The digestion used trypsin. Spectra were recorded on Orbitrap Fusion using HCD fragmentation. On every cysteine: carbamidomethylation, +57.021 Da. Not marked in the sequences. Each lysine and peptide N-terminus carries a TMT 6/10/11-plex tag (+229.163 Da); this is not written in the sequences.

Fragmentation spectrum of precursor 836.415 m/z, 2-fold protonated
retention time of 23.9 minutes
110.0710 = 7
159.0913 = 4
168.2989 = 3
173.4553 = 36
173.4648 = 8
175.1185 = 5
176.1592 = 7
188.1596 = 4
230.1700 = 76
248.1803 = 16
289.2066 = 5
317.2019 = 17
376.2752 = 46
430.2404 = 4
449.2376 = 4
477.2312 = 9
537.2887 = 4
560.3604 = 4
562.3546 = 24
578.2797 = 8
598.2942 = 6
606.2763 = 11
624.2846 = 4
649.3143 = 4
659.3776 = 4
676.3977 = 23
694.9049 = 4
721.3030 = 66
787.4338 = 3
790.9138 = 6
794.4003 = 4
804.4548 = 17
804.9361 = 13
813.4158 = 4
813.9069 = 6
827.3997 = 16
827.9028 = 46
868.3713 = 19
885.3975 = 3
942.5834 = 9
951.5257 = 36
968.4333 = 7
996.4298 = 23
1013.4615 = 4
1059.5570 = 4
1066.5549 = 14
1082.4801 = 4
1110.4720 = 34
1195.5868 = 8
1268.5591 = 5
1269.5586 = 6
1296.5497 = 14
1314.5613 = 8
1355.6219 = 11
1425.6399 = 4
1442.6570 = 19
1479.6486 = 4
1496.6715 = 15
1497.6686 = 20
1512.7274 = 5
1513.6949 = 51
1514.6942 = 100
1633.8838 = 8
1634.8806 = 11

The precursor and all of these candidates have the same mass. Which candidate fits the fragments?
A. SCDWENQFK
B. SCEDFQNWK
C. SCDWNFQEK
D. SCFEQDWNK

Option: B; peptide: SCEDFQNWK. In terms of matched b and y ions, the counts are 7 for A, 17 for B, 7 for C and 9 for D.

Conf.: near certain, 99%
Interpreted peaks: 159.0913 immonium W; 230.1700 intact tag; 289.2066 a1; 317.2019 b1; 376.2752 y1; 449.2376 a2; 477.2312 b2; 562.3546 y2; 578.2797 a3; 598.2942 y7²⁺; 606.2763 b3; 659.3776 y3-NH3; 676.3977 y3; 721.3030 b4; 787.4338 y4-NH3; 804.4548 y4; 827.3997 precursor-H2O²⁺; 827.9028 precursor-NH3²⁺; 868.3713 b5; 951.5257 y5; 968.4333 a6; 996.4298 b6; 1066.5549 y6; 1082.4801 a7; 1110.4720 b7; 1195.5868 y7; 1268.5591 a8; 1269.5586 a8 13C; 1296.5497 b8; 1355.6219 y8